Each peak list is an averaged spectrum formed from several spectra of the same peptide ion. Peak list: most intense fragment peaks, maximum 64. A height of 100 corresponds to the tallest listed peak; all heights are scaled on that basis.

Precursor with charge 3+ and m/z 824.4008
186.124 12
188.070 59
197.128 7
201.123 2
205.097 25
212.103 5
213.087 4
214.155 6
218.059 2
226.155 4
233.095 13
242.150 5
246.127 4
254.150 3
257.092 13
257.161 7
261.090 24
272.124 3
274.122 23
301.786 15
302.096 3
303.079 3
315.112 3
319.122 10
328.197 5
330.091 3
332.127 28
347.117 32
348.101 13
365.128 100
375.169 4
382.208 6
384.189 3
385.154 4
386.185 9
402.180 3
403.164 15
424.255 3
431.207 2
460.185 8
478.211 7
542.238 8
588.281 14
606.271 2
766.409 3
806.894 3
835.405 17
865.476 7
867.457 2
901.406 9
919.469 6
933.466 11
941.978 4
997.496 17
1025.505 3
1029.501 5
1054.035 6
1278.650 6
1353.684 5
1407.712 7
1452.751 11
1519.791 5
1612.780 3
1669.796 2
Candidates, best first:
1. MEAAGKPTDKPNLVC(+57.02)GPVQIC(+57.02)W - near certain, 99%
Formula: C107H171N29O32S3; Matched intensity: 71%; Backbone bonds with an ion: 15 of 21; Order not shown by the fragments: M1-E2, P7-D9, P11-L13, P17-V18
Marked peaks: 205.10 y1 +W, 365.13 y2 +C(+57.02), 478.21 y3 +I, 606.27 y4 +Q, 261.09 b2 +ME, 332.13 b3 +A, 403.16 b4 +A, 460.19 b5 +G, 588.28 b6 +K, 901.41 b9 +PTD, 1029.50 b10 +K, 1353.68 b13 +PNL, 1452.75 b14 +V, 1612.78 b15 +C(+57.02), 806.89 b15(2+), 1669.80 b16 +G, 835.41 b16(2+), 933.47 b18(2+) +PV, 997.50 b19(2+) +Q, 1054.04 b20(2+) +I, 347.12 y2-18, 385.15 b4-18, 233.10 a2, 375.17 a4, 186.12 int GK, 197.13 int PV, 212.10 int PN, 214.16 int QI-28, 218.06 int C(+57.02)G, 226.16 int KP, 242.15 int QI, 246.13 int IC(+57.02)-28, 254.15 int GPV, 257.16 int AGK, 272.12 int EAA, 274.12 int IC(+57.02), 315.11 int C(+57.02)GP, 328.20 int AAGK, 382.21 int GPVQ, 402.18 int QIC(+57.02), 424.26 int PNLV

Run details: Source species: Escherichia coli. Fragmentation technique: HCD.